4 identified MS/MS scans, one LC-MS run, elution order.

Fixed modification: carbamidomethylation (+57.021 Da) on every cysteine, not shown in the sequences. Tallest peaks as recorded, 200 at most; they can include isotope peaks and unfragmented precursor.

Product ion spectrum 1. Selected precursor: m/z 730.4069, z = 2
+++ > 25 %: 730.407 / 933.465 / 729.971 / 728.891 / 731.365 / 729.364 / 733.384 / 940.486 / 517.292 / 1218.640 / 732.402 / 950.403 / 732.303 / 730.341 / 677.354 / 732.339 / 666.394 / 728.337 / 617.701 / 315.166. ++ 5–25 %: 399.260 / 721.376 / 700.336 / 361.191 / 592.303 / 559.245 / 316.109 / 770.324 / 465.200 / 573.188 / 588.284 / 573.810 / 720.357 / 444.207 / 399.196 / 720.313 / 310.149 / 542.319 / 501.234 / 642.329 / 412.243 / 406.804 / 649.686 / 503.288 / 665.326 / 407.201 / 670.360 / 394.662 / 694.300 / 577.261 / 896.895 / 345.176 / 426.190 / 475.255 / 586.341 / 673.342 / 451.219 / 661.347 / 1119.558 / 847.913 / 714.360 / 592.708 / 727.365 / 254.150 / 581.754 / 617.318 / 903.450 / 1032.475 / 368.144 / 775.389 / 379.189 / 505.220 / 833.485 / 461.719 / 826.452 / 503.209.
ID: KIVSVASNASQDIK
Match probability: 0.90
Matched peaks:
503.29  y4
661.35  y6
775.39  y7
933.47  y9
1119.56  y11
1218.64  y12
379.19  y7-H2O 2+
592.30  b12-NH3 2+
730.41  precursor 2+

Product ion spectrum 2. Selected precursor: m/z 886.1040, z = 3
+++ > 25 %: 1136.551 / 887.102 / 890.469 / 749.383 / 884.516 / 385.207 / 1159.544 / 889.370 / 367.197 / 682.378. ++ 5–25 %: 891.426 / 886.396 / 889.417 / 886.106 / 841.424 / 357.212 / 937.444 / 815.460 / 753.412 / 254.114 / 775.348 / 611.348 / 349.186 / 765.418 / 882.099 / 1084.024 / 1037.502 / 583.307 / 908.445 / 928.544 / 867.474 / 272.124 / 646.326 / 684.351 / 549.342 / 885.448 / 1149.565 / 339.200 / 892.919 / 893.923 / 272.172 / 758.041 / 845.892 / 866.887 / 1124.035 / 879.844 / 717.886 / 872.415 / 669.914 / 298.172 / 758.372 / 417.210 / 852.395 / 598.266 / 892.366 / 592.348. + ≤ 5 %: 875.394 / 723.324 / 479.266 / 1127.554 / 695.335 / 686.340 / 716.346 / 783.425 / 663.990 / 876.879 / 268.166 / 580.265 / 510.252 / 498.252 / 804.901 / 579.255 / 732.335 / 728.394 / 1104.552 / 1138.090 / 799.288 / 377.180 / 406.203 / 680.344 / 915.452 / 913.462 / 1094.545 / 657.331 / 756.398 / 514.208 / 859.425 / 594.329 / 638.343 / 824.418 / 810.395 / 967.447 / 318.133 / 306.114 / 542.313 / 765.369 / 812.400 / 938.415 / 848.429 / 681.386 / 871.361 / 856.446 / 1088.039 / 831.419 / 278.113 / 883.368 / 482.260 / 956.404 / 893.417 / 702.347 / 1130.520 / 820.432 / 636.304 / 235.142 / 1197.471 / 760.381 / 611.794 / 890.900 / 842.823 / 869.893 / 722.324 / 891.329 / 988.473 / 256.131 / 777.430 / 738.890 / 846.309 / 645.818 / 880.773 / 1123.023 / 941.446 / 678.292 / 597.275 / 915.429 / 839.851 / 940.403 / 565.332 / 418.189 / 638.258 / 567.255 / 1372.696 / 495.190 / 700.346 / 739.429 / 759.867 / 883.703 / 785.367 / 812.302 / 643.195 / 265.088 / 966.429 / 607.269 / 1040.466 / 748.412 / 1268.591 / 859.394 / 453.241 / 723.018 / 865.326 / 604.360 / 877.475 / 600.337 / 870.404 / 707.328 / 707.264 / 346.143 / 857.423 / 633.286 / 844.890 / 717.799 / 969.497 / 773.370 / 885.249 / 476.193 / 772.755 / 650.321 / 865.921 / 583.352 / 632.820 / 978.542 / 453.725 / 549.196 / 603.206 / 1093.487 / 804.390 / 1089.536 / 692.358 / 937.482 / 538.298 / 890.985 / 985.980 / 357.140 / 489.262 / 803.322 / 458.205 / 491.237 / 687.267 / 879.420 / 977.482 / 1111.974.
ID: SPSLPTTVSSSDPHLTHAPVPM[+15.9949]EPR
Match probability: 0.90
Matched peaks:
272.17  y2
841.42  y7
749.38  y13 2+
937.44  y17 2+
1037.50  y19 2+
1136.55  y21 2+
272.12  b3
385.21  b4
482.26  b5
583.31  b6
684.35  b7
783.43  b8
1159.54  b12
804.39  b16 2+
908.45  b18 2+
1104.55  y21-CH4SO 2+
1127.55  y21-H2O 2+
254.11  b3-H2O
367.20  b4-H2O
765.42  b8-H2O
357.21  a4
886.11  precursor 3+
268.17  int. APV

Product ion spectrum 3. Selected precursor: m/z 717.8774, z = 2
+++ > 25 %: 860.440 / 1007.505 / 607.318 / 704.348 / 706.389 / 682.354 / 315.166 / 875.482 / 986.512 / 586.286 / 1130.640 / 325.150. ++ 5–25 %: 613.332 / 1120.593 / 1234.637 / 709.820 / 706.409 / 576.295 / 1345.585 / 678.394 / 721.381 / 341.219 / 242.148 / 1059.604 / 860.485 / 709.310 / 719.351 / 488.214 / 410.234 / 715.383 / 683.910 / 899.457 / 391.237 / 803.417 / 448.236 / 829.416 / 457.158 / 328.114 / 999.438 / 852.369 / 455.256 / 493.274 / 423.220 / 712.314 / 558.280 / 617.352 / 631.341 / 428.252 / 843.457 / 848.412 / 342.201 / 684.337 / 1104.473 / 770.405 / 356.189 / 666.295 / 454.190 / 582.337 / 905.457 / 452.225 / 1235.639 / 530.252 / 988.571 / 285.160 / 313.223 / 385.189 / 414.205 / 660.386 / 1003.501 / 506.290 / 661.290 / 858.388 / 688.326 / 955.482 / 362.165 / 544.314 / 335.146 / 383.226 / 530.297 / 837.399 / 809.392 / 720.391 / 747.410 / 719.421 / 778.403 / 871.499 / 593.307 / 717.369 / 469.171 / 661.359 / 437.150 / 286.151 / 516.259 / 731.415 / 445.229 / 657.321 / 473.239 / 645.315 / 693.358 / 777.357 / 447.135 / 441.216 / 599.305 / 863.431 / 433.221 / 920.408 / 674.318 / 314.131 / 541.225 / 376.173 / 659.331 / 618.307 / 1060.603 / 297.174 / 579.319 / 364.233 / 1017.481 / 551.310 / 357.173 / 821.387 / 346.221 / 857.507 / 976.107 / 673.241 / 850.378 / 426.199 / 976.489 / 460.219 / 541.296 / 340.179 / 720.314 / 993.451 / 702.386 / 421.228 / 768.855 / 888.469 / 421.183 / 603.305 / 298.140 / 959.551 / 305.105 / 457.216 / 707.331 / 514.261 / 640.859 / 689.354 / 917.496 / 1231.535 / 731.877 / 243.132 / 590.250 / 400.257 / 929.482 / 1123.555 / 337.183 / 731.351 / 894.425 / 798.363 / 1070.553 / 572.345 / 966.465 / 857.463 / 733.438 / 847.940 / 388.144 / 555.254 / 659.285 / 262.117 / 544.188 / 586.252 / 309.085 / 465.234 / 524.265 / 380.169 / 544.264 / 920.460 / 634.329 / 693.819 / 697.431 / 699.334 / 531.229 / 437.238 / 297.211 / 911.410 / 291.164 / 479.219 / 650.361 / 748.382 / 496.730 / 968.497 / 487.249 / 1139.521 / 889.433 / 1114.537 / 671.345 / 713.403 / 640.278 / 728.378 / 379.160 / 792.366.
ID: SINLFGVQQICR
Match probability: 0.99
Matched peaks:
335.15  y2
448.24  y3
576.30  y4
704.35  y5
803.42  y6
860.44  y7
1007.51  y8
1120.59  y9
1234.64  y10
315.17  b3
428.25  b4
731.42  b7
558.28  y4-H2O
298.14  b3-NH3
410.23  b4-H2O
713.40  b7-H2O
400.26  a4
341.22  int. INL
1235.64  y10 isotope
Apparently also in the isolation window: HILENVPDDESELAYFEK [z=3] - b3 364.23, y3 423.22, b4 493.27, y4 586.29, b5 607.32, y5 657.32, b6 706.39, y6 770.41, y11 1345.59

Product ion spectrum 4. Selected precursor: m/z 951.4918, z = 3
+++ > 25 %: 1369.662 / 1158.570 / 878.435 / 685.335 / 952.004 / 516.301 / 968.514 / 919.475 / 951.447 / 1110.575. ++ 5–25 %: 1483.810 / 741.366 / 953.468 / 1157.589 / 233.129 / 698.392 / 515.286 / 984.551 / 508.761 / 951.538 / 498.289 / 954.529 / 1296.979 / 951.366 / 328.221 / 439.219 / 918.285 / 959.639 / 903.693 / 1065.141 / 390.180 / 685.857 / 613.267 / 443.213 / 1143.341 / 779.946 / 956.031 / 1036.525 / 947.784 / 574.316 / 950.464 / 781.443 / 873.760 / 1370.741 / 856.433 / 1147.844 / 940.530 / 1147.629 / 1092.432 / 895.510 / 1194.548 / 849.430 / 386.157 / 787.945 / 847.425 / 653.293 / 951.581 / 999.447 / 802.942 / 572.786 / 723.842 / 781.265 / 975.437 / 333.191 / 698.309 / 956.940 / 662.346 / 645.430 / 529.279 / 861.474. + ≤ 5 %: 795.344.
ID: TILSTPPASQLFGGIPNPEEEVELWK
Match probability: 0.90
Matched peaks:
333.19  y2
1158.57  y9
1369.66  y11
685.34  y11 2+
1036.53  y18 2+
328.22  b3
516.30  b5
781.44  b8
1370.74  b14
1483.81  b15
498.29  b5-H2O

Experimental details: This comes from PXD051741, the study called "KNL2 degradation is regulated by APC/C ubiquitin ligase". The sample analysed here came from Arabidopsis thaliana. Recorded for this sample: extract: IgG bead affinity purification, in-gel tryptic digest. Digestion enzyme: trypsin. Analysis was carried out on maXis.